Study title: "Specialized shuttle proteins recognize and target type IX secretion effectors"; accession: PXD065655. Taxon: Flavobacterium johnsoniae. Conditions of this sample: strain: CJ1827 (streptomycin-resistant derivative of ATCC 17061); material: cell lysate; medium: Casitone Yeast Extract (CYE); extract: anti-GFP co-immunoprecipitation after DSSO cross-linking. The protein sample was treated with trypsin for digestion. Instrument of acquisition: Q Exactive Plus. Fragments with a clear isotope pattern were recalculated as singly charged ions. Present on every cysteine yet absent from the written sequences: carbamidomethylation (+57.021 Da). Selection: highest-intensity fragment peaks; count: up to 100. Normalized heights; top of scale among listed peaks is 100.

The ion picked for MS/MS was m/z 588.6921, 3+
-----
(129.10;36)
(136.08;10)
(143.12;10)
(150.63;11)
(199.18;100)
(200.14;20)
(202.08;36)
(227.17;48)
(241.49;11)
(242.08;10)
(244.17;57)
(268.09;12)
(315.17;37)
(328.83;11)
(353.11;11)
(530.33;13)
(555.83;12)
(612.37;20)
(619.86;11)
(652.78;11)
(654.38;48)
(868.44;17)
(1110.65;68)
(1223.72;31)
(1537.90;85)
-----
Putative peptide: LLSNIISLKQPIEAPK
Chance of being right: 0.50
Other possibilities: LLSNIISLKQPLEAPK, probability 0.35
Mass alone cannot separate the I and L versions.
Observed mass: 1763.054 Da
What each peak is (top candidate): 199.18 is a2; 1537.90 is y14; 1110.65 is y10; 244.17 is y2; 654.38 is y6; 227.17 is b2; 315.17 is LSN internal; 202.08 is SN internal; 129.10 is y1-H2O; 1223.72 is y11; 612.37 is y11^2; 555.83 is y10^2